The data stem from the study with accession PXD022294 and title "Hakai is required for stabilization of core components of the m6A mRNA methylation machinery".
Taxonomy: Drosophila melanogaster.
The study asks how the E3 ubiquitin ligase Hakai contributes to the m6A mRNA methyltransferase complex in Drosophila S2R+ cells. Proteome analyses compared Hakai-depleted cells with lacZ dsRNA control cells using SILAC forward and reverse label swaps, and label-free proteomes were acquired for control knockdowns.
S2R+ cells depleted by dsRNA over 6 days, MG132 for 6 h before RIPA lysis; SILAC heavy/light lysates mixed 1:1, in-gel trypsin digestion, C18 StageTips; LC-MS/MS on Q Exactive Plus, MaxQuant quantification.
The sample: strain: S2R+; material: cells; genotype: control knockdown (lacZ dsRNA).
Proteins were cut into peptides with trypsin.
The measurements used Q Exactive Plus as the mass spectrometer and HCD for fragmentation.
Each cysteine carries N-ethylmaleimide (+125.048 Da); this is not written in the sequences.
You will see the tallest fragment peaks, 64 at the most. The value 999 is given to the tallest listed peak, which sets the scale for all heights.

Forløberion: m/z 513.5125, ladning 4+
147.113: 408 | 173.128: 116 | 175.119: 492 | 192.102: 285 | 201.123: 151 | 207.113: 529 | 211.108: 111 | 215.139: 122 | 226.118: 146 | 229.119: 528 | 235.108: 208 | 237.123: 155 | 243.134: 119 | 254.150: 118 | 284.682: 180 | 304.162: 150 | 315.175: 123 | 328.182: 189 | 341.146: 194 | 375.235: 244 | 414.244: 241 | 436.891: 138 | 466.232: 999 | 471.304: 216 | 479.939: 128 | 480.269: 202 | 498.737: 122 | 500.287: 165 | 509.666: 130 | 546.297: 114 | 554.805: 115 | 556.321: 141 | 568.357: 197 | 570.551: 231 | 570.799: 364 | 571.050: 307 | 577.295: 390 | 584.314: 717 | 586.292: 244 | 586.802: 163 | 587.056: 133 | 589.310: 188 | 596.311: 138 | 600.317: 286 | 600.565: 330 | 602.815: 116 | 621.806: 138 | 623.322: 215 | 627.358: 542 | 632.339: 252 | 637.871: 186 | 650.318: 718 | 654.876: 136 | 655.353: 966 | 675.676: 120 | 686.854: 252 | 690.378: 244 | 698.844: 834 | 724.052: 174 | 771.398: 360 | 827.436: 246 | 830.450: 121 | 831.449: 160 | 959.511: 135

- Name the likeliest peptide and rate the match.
    TTRPGAAPGADQTHLSDLSR [99%]

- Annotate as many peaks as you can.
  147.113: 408 unknown | 173.128: 116 unknown | 175.119: 492 y1 | 192.102: 285 unknown | 201.123: 151 unknown | 207.113: 529 unknown | 211.108: 111 unknown | 215.139: 122 unknown | 226.118: 146 internal PGA | 229.119: 528 unknown | 235.108: 208 unknown | 237.123: 155 y4-NH3²⁺ | 243.134: 119 unknown | 254.150: 118 unknown | 284.682: 180 unknown | 304.162: 150 unknown | 315.175: 123 unknown | 328.182: 189 b7²⁺ | 341.146: 194 internal PGAD | 375.235: 244 y3 | 414.244: 241 unknown | 436.891: 138 unknown | 466.232: 999 y13³⁺ | 471.304: 216 unknown | 479.939: 128 unknown | 480.269: 202 unknown | 498.737: 122 unknown | 500.287: 165 unknown | 509.666: 130 unknown | 546.297: 114 unknown | 554.805: 115 unknown | 556.321: 141 a6 | 568.357: 197 unknown | 570.551: 231 unknown | 570.799: 364 unknown | 571.050: 307 unknown | 577.295: 390 y5 | 584.314: 717 b6 | 586.292: 244 y10²⁺ | 586.802: 163 unknown | 587.056: 133 unknown | 589.310: 188 unknown | 596.311: 138 unknown | 600.317: 286 unknown | 600.565: 330 unknown | 602.815: 116 unknown | 621.806: 138 y11²⁺ | 623.322: 215 unknown | 627.358: 542 a7 | 632.339: 252 unknown | 637.871: 186 unknown | 650.318: 718 y12²⁺ | 654.876: 136 unknown | 655.353: 966 b7 | 675.676: 120 unknown | 686.854: 252 unknown | 690.378: 244 y6 | 698.844: 834 y13²⁺ | 724.052: 174 unknown | 771.398: 360 unknown | 827.436: 246 y7 | 830.450: 121 unknown | 831.449: 160 unknown | 959.511: 135 unknown